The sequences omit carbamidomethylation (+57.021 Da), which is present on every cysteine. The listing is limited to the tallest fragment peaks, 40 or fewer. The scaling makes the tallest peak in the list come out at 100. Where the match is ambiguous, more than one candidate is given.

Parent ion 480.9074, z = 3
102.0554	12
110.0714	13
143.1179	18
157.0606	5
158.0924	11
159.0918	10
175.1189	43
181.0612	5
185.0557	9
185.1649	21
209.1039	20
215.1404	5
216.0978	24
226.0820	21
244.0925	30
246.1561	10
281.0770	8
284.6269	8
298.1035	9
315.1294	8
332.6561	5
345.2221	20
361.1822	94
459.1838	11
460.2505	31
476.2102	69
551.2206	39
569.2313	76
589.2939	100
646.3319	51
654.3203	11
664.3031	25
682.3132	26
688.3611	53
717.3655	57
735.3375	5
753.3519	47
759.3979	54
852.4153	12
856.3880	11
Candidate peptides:
- HAASDSIAVIDGER	99%
Error: -0.1 ppm | Share of listed intensity explained: 67% | From protein: Enterobactin synthase component E (entE, Q8XBV3) | Species: Escherichia coli | Order not shown by the fragments: H1-A2, A3-S6, G12-E13
Matched peaks:
* 102.0554 = E immonium
* 110.0714 = H immonium
* 158.0924 = y1-NH3
* 175.1189 = y1
* 209.1039 = b2
* 332.6561 = b7-H2O++
* 361.1822 = y3
* 459.1838 = y4-NH3
* 476.2102 = y4
* 551.2206 = b6-H2O
* 569.2313 = b6
* 589.2939 = y5
* 654.3203 = a7
* 664.3031 = b7-H2O
* 682.3132 = b7
* 688.3611 = y6
* 735.3375 = b8-H2O
* 753.3519 = b8
* 759.3979 = y7
* 852.4153 = b9
Probable second peptide in the scan: NEAWDVAR (2+, m/z 480.73): b2 244.0925, y2 246.1561, b3 315.1294, y3 345.2221, y4 460.2505, y5 646.3319, y6 717.3655

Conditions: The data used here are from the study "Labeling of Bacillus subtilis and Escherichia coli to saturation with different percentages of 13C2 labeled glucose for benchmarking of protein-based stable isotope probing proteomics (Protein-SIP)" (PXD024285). The study covers Escherichia coli and Bacillus subtilis subsp. subtilis 6051-HGW. Conditions of this sample: strain: K12; material: cells; medium: M9 minimal medium with glucose; treatment: glucose-2-13C labeling; dose: 0% 13C2 glucose (natural abundance). Digestion: trypsin. Mass spectrometer Q Exactive Plus, fragmentation HCD.